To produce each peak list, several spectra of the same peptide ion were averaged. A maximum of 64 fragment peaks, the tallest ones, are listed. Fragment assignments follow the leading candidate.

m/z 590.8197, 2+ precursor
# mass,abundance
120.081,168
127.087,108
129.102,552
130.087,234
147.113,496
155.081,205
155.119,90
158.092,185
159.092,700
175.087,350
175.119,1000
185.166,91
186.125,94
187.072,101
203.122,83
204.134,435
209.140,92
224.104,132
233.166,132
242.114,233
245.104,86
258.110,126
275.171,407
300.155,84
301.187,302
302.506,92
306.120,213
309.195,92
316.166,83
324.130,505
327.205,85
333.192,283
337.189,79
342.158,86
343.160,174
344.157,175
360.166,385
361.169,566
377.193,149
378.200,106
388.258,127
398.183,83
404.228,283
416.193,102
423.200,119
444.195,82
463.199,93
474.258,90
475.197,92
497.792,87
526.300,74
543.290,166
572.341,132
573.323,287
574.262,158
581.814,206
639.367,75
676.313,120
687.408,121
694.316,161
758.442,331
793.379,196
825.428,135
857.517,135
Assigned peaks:
129.10 → y1-H2O
130.09 → y1-NH3
147.11 → y1
186.13 → y2-H2O
187.07 → b2
204.13 → y2
275.17 → y3
300.16 → int. AEV
306.12 → b3-H2O
324.13 → b3
388.26 → y4
423.20 → b4
497.79 → y10++
526.30 → y11++
581.81 → precursor-H2O++
676.31 → b7-H2O
687.41 → y7
694.32 → b7
758.44 → y8
793.38 → b8
857.52 → y9
Suggested sequence: EGHVAAEVIAGK
Assignment confidence: 0.99
Theoretical neutral mass: 1179.6248 Da
Intensity explained: 37%
Bond coverage: 10 of 11
Protein match: Dihydrolipoyl dehydrogenase (lpdA, P0A9P0)
Species: Escherichia coli
Order not fixed by the main ion series: A6-E7

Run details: Source organism: Escherichia coli. Ion dissociation was performed by HCD.